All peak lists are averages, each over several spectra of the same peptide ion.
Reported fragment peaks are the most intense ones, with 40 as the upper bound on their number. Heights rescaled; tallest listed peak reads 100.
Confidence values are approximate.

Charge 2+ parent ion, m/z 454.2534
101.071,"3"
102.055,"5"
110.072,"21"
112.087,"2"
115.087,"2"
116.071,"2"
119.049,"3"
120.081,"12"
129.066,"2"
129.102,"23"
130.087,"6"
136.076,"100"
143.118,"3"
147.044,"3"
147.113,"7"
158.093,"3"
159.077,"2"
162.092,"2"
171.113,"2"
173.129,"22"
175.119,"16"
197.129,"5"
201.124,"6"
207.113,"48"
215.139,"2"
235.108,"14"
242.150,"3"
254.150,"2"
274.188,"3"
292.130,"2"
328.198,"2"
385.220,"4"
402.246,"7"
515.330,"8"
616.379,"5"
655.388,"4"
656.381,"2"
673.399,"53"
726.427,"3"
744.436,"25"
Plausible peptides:
1. YAGTIQVR (almost certain, 99%)
Elemental formula: C40H66N12O12
Ion assignments: 101.071 -> immonium Q, 112.087 -> immonium R-NH3, 129.066 -> internal AG, 136.076 -> immonium Y, 158.093 -> y1-NH3, 159.077 -> internal GT, 175.119 -> y1, 197.129 -> internal TI-H2O, 207.113 -> a2, 215.139 -> internal TI, 235.108 -> b2, 242.150 -> internal IQ, 274.188 -> y2, 292.130 -> b3, 328.198 -> y6-H2O²⁺, 385.220 -> y3-NH3, 402.246 -> y3, 515.330 -> y4, 616.379 -> y5, 655.388 -> y6-H2O, 656.381 -> y6-H2O+i, 673.399 -> y6, 726.427 -> y7-H2O, 744.436 -> y7

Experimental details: The biological material was derived from Escherichia coli. The data were collected using HCD fragmentation.